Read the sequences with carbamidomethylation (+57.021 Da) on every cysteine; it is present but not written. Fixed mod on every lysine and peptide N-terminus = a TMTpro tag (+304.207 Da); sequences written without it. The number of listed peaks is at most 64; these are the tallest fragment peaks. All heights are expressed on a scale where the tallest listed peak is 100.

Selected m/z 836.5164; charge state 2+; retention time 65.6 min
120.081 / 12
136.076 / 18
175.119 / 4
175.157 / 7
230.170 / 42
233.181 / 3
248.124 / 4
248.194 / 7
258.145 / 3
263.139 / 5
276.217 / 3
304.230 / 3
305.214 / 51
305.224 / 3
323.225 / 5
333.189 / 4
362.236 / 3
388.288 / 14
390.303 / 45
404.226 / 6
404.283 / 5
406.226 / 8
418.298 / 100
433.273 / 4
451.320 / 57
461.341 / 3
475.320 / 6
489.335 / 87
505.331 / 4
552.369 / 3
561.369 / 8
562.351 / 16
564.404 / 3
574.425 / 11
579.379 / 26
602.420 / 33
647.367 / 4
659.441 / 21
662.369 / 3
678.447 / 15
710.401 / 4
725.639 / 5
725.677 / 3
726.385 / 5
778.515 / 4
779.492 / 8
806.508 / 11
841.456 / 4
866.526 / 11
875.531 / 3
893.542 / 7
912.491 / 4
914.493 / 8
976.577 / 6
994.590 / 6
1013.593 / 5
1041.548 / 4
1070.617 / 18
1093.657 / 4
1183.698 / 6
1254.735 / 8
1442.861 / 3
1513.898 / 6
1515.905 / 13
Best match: LAIGFSTVQK (confidence 0.99)
Modifications: only the fixed ones; Molecular formula: C65[13C]14H132N14[15N]4O20; Precursor error: -2.0 ppm; Bonds covered: 9 of 9; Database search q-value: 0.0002; Protein: Neurexin-1 (Nrxn1, Q63372); Residues: 1175-1184; Order not shown by the fragments: none
Ions assigned: 418.30 b1 | 489.34 b2 | 451.32 y1 | 305.21 tag ion | 390.30 a1 | 602.42 b3 | 579.38 y2 | 659.44 b4 | 1070.62 y7 | 562.35 y2-NH3 | 678.45 y3 | 120.08 imm(F) | 574.43 a3 | 866.53 y5 | 806.51 b5 | 1254.74 y9 | 561.37 y2-H2O | 779.49 y4 | 893.54 b6 | 976.58 b7-H2O | 994.59 b7 | 1183.70 y8 | 1013.59 y6 | 778.52 a5 | 1093.66 b8 | 461.34 a2 | 875.53 b6-H2O

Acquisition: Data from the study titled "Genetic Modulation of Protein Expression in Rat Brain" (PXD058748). The sample derives from Rattus norvegicus. Experimental condition: material: whole brain. Enzyme: trypsin. MS/MS on Orbitrap Fusion, fragmentation by HCD.